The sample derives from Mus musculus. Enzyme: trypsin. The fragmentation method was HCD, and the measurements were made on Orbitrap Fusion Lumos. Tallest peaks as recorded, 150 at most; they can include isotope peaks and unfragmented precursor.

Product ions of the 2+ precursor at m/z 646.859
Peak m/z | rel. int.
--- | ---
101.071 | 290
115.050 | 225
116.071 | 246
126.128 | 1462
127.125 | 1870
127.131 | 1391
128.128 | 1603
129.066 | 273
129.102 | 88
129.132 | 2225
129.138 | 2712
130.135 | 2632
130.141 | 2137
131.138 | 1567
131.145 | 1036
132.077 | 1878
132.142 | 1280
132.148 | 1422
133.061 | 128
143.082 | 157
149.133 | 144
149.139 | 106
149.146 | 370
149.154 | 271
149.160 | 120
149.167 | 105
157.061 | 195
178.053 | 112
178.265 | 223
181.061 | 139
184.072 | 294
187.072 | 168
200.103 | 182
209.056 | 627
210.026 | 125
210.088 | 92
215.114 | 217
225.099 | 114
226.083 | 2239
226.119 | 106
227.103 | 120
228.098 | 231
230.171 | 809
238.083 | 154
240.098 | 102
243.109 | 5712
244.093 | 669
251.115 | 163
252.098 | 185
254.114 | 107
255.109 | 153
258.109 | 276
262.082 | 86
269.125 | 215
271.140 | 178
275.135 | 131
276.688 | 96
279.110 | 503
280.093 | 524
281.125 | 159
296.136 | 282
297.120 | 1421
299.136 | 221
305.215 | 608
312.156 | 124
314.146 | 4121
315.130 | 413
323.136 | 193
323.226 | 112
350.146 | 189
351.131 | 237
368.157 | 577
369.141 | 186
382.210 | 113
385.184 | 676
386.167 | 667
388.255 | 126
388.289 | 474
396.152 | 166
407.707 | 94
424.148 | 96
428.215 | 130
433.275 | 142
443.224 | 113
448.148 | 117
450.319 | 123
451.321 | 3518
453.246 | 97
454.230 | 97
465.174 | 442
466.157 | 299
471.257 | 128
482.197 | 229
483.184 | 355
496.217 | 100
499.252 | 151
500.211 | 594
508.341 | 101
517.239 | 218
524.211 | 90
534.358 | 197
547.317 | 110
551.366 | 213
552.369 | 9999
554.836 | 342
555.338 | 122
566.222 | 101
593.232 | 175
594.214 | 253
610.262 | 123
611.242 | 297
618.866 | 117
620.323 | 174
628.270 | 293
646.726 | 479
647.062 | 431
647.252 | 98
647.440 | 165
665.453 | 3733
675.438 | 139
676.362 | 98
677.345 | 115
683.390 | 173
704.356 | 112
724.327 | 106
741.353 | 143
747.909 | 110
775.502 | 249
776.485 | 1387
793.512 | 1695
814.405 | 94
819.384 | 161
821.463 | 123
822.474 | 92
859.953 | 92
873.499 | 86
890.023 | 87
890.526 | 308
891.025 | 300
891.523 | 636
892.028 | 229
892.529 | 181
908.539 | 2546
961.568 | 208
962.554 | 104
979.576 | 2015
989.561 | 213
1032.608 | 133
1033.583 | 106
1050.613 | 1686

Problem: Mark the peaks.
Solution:
mz,ion
451.321,y1 +K[+304.2071]
552.369,y2 +T
665.453,y3 +I
793.512,y4 +Q
908.539,y5 +D
979.576,y6 +A
1050.613,y7 +A
243.109,b2 +NQ
314.146,b3 +A
385.184,b4 +A
500.211,b5 +D
628.270,b6 +Q
741.353,b7 +I
534.358,y2-H2O
647.440,y3-H2O
775.502,y4-H2O
776.485,y4-NH3
388.255,y4-H2O++
890.526,y5-H2O
961.568,y6-H2O
962.554,y6-NH3
1032.608,y7-H2O
1033.583,y7-NH3
225.099,b2-H2O
226.083,b2-NH3
296.136,b3-H2O
297.120,b3-NH3
368.157,b4-NH3
482.197,b5-H2O
483.184,b5-NH3
610.262,b6-H2O
611.242,b6-NH3
724.327,b7-NH3
215.114,a2
143.082,internal-AA
187.072,internal-AD
200.103,internal-QA
244.093,internal-DQ
258.109,internal-AAD
271.140,internal-QAA
315.130,internal-ADQ
386.167,internal-QAAD
428.215,internal-ADQI
101.071,immonium Q
305.215,cleaved tag
126.128,reporter
127.125,reporter
127.131,reporter
128.128,reporter
129.132,reporter
129.138,reporter
130.135,reporter
130.141,reporter
131.138,reporter
131.145,reporter
132.142,reporter
132.148,reporter

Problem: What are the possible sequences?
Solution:
1) NQAADQITK[+304.2071] [0.99]

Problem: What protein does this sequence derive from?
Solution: Succinate--CoA ligase [GDP-forming] subunit beta, mitochondrial (Suclg2, Q9Z2I8), residues 220 to 228.

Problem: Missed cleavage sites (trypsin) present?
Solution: Missed sites: 0.